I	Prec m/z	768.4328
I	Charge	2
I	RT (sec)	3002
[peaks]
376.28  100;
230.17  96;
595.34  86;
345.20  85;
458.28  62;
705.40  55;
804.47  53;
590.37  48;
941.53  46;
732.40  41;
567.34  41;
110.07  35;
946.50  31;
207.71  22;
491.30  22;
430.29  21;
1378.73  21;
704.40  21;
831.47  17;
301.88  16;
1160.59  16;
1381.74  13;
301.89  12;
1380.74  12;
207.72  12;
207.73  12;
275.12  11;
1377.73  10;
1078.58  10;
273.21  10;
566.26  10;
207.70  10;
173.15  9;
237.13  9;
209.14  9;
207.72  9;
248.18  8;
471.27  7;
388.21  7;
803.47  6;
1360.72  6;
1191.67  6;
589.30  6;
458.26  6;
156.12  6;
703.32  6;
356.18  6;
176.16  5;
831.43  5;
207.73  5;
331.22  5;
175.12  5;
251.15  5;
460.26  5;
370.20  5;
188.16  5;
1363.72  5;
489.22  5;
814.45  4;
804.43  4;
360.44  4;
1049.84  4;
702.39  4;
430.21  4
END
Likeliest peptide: (tmt)-DLHHVDVDK(tmt) [0.99]
Formula: C62[13C]8H112N16[15N]2O20 | Calculated monoisotopic mass: 1534.8509 Da | Error: +0.1 ppm | Bonds covered: 8 of 8 | Protein match: Titin (Ttn, A2ASS6) | Residues: 19204-19212 | Taxon: Mus musculus | Observed mass: 1534.851 Da
Peaks accounted for: 376.28 [y1], 491.30 [y2], 590.37 [y3], 705.40 [y4], 804.47 [y5], 941.53 [y6], 471.27 [y6++], 1078.58 [y7], 1191.67 [y8], 345.20 [b1], 458.28 [b2], 595.34 [b3], 732.40 [b4], 831.47 [b5], 946.50 [b6], 1160.59 [b8], 430.29 [a2], 567.34 [a3], 704.40 [a4], 803.47 [a5], 209.14 [int HV-CO], 237.13 [int HV], 251.15 [int LH], 275.12 [int HH], 388.21 [int LHH], 489.22 [int HHVD], 110.07 [immonium H], 230.17 [tag ion]

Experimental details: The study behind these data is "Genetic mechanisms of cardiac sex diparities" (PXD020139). The biological source of the sample is Mus musculus. Experimental condition: material: heart; mixed conditions: sexes and strains or genotypes in one TMT set; fraction: 3. Digestion: trypsin. Peptides were fragmented with HCD and the spectra were recorded on Q Exactive HF.